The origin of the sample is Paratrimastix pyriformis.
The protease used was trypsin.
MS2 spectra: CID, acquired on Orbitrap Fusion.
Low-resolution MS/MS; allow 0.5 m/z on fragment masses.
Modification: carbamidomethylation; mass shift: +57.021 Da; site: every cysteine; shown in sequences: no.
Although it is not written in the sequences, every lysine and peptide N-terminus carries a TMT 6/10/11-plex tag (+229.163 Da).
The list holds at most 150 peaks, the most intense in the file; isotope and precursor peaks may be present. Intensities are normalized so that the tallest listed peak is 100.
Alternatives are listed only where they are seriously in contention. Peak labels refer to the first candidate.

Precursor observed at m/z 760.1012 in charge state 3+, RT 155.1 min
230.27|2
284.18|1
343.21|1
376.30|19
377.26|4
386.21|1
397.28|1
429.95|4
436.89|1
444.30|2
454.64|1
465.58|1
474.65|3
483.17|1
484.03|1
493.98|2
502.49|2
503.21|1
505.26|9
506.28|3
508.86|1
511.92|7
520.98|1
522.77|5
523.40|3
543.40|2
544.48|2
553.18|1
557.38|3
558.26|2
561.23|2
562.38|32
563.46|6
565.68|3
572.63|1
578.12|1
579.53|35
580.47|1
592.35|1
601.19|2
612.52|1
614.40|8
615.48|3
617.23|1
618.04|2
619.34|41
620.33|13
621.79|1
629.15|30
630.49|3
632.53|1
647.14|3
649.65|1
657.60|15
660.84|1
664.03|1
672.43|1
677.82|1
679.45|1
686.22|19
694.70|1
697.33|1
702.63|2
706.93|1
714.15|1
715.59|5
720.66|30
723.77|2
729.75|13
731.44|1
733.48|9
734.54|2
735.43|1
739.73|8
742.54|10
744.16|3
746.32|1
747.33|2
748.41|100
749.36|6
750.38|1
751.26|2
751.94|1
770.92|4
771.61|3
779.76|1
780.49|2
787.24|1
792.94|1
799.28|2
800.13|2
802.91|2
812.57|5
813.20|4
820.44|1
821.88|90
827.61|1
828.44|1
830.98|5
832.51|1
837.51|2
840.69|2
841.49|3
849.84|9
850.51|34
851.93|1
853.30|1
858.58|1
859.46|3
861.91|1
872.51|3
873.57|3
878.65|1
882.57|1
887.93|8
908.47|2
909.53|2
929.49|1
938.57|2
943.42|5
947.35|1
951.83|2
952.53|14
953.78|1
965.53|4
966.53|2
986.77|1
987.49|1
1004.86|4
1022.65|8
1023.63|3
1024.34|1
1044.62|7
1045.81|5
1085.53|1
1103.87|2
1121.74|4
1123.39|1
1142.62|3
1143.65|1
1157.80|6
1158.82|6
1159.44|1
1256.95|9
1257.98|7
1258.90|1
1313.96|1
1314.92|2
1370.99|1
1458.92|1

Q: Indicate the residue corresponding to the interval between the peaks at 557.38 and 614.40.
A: That is a gap of 57.02, so it matches glycine (G) (residue mass 57.02).

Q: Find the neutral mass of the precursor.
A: 2277.282 Da, which is the difference m/z − 1.00728 multiplied by 3.

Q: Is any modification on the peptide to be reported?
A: No modification to report.

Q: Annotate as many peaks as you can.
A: 376.30 [y1 +K], 505.26 [y2 +E], 562.38 [y3 +G], 619.34 [y4 +G], 908.47 [y7 +STT], 965.53 [y8 +G], 1022.65 [y9 +G], 511.92 [y9^2], 1121.74 [y10 +V], 618.04 [y11^2 +I], 557.38 [b3 +LTL], 614.40 [b4 +G], 1044.62 [b7 +FPW], 1157.80 [b8 +I], 579.53 [b8^2], 1256.95 [b9 +V], 629.15 [b9^2], 657.60 [b10^2 +G], 686.22 [b11^2 +G], 729.75 [b12^2 +S], 887.93 [b16^2], 733.48 [a5], 720.66 [b12-H2O^2 or y5], 821.88 [b14-H2O^2 or y6], 377.26 [y1+i], 506.28 [y2+i], 563.46 [y3+i], 615.48 [b4+i], 620.33 [y4+i], 909.53 [y7+i], 966.53 [y8+i], 1023.63 [y9+i], 1045.81 [b7+i], 1257.98 [b9+i]

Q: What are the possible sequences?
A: LTLGFPWIVGGSTTGGEK
P(correct): 0.99

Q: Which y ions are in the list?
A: y1, y2, y3, y4, y7, y8, y9, y10 and y11.

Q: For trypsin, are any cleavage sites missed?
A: None present.

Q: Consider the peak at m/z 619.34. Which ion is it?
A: That's y4 at m/z 619.34, in other words the last 4 residues (GGEK), charge 1+.